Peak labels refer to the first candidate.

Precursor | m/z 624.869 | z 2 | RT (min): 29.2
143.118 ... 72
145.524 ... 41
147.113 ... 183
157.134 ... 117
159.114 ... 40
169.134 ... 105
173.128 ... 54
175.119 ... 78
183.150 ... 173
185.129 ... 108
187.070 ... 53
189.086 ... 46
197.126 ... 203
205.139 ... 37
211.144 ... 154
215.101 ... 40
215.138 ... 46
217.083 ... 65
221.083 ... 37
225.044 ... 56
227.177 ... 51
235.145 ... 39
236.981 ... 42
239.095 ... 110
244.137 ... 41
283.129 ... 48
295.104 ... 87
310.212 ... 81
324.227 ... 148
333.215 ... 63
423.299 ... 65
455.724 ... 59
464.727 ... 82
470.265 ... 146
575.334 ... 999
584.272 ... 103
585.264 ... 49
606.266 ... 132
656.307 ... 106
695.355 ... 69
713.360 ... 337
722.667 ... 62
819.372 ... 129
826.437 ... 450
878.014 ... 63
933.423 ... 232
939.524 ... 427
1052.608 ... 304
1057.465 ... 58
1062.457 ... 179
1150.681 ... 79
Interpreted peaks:
* 147.113 = y1+ +K
* 333.215 = y3+ +SV
* 713.360 = y6+ +HNE
* 826.437 = y7+ +L
* 939.524 = y8+ +I
* 470.265 = y8++
* 1052.608 = y9+ +I
* 575.334 = y10++ +P
* 197.126 = b2+ +VP
* 310.212 = b3+ +I
* 423.299 = b4+ +I
* 169.134 = a2+
* 183.150 = internal-PI-CO
* 189.086 = internal-ES-CO
* 211.144 = internal-PI
* 217.083 = internal-ES
* 227.177 = internal-II
* 324.227 = internal-PII
Possible identities:
* VPIILHNESVK 99%
Modifications: none; Formula: C57H97N15O16; Theoretical neutral mass: 1247.7238 Da; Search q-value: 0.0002; From protein: 2,3-bisphosphoglycerate-dependent phosphoglycerate mutase 2 (gpmA2, F4I8M8); Location: 152-162; Observed mass: 1247.723 Da; Residues the ladder does not order: H6-E8, S9-V10

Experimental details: Organism: Arabidopsis thaliana. Digestion protease: trypsin.